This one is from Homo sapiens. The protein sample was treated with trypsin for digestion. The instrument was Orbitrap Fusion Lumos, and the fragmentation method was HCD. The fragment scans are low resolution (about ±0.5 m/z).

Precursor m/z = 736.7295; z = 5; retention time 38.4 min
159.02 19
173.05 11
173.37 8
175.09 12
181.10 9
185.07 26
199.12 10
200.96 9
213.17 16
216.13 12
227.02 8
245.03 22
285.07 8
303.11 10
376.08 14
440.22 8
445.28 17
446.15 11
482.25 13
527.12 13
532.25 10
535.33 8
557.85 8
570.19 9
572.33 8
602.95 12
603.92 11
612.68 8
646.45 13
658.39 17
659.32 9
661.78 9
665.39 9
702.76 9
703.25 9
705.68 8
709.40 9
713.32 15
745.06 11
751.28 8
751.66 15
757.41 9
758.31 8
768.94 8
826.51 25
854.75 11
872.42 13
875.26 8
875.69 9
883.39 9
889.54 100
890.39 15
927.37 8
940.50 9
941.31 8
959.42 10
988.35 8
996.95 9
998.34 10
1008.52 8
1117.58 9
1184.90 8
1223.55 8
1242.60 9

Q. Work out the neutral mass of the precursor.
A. In daltons, 3678.611, from (m/z − 1.00728) × 5.

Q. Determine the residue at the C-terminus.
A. Arginine (R)

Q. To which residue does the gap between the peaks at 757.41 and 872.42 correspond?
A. A difference of 115.01 is observed; it matches aspartate (D), residue mass 115.03.

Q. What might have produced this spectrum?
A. {"VLLRPGDFQSQWDEDDNEDESSSASDVMSHKR": "confident"}

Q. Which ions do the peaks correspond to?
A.
m/z 159.02: immonium W
m/z 175.09: y1
m/z 185.07: a2
m/z 213.17: b2
m/z 285.07: y2-H2O
m/z 303.11: y2
m/z 440.22: y3
m/z 482.25: b4
m/z 527.12: y4
m/z 602.95: y11^2+
m/z 646.45: y12^2+
m/z 658.39: y5
m/z 659.32: y5 iso1
m/z 751.28: b7
m/z 757.41: y6
m/z 872.42: y7
m/z 889.54: y16^2+
m/z 959.42: y8
m/z 1008.52: b17^2+ or b9-H2O
m/z 1117.58: y10
m/z 1223.55: b11-H2O

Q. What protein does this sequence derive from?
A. Rab11 family-interacting protein 1 (RAB11FIP1, Q6WKZ4), residues 246 to 277.

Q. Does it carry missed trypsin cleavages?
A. No cut occurred after K31, so the count is 1.

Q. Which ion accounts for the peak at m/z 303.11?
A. Peak m/z 303.11 -> y2: the last 2 residues (KR), charge 1+.